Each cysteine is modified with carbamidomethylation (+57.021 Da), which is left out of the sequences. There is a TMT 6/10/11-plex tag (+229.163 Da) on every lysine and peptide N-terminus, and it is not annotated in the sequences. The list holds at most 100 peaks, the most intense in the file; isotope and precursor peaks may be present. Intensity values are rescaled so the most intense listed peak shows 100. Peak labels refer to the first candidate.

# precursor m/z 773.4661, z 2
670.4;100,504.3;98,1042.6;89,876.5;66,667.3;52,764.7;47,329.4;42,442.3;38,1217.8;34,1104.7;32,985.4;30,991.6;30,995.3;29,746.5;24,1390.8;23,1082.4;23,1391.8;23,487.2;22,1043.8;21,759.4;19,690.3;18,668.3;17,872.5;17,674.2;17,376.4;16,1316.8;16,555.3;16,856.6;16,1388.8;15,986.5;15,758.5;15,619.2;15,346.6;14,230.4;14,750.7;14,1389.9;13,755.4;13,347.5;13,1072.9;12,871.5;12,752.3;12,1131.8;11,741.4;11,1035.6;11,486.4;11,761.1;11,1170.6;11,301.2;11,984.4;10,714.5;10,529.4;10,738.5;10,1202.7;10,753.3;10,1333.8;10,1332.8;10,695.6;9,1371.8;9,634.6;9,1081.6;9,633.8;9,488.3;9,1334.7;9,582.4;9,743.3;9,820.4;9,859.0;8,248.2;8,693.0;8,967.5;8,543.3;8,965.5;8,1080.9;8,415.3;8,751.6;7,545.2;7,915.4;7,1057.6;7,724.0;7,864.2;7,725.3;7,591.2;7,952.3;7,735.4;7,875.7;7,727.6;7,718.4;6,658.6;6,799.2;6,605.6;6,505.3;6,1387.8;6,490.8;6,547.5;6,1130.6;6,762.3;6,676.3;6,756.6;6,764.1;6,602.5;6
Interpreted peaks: 376.4 y1+ +K, 504.3 y2+ +Q, 876.5 y6+, 991.6 y7+ +D, 1104.7 y8+ +L, 1217.8 y9+ +L, 329.4 b1+ +V, 442.3 b2+ +L, 555.3 b3+ +L, 670.4 b4+ +D, 856.6 b6+ +VS, 1042.6 b8+ +AD, 1170.6 b9+ +Q, 486.4 y2-H2O+, 602.5 y3-NH3+, 301.2 a1+, 764.7 prec-H2O++, 505.3 y2+ 13C, 1043.8 b8+ 13C
Proposed peptide: VLLDVSADQK
Certainty: high
Lower-ranked matches: none
Modifications: only the fixed ones
Chemical formula: C63[13C]8H122N14[15N]2O21
Error: -0.2 ppm
Matched intensity: 42%
Neutral mass: 1544.918 Da

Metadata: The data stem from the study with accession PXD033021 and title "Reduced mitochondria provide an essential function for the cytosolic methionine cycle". Source organism: Paratrimastix pyriformis. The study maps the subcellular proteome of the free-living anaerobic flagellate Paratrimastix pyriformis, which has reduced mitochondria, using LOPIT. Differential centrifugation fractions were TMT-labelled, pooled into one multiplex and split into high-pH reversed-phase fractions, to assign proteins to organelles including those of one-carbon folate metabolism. Experimental condition: material: cells; tmt channels: differential centrifugation subcellular fractions (LOPIT). Protease used: trypsin. Spectra were acquired by CID fragmentation; the instrument was Orbitrap Fusion. Fragment m/z values are accurate only to about 0.5.